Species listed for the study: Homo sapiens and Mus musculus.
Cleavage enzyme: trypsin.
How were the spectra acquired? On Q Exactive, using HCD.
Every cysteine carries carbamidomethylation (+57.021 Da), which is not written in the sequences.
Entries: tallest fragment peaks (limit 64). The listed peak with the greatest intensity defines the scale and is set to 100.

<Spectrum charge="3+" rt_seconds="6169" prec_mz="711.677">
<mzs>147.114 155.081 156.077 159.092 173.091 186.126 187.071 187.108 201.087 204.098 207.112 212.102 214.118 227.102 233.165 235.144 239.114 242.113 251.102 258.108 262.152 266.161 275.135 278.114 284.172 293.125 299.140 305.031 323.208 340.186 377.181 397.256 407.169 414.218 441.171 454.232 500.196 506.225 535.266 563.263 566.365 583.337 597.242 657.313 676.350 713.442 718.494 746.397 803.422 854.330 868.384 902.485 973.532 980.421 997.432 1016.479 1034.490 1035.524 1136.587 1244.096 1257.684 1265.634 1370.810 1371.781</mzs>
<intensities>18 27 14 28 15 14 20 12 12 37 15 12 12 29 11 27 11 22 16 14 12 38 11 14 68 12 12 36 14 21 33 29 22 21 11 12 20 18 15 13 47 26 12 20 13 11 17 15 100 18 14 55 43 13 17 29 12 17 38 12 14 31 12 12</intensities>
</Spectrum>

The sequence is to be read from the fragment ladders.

Converting the precursor at m/z 711.677 (3+) to neutral mass gives 2132.009 Da.

y ions in order from the C-terminus, measured from water plus a proton (19.018):
y1 147.114: +128.096 = K
y2 284.172: +137.058 = H
y3 397.256: +113.084 = L/I
y4 583.337: +186.081 = W
y5 746.397: +163.060 = Y
y6 803.422: +57.025 = G
y7 902.485: +99.063 = V
y8 973.532: +71.047 = A
y9 1136.587: +163.055 = Y
y10 1265.634: +129.047 = E
End of the y ladder to MH+: 867.38 = residues not identified by this step

b series from the N-terminal end, starting value H+ (1.007):
b2 155.081: +154.074 = possibly G + P (order not shown)
b3 242.113: +87.032 = S
b 868.384: +626.271 = residues not identified by this step
b 997.432: +129.048 = E

From these steps alone: (154.074 Da)S(626.271 Da)EYAVGYWLHK. L stands for leucine or isoleucine, which have the same mass.

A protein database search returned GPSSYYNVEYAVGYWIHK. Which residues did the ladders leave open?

154.074 Da is GP, whose residues add up to 154.074.
626.271 Da is SYYNV, whose residues add up to 626.270.
The whole peptide comes to 2132.000 Da, against 2132.009 measured.

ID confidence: 99%
Ions assigned: {"y1": 147.114, "b2": 155.081, "W immonium": 159.092, "a3": 214.118, "b3": 242.113, "y2-H2O": 266.161, "y2": 284.172, "int. YNV": 377.181, "y3": 397.256, "int. GYW": 407.169, "int. YNVE": 506.225, "y4": 583.337, "y5": 746.397, "y6": 803.422, "b8": 868.384, "y7": 902.485, "y8": 973.532, "b9": 997.432, "y9": 1136.587, "y10": 1265.634}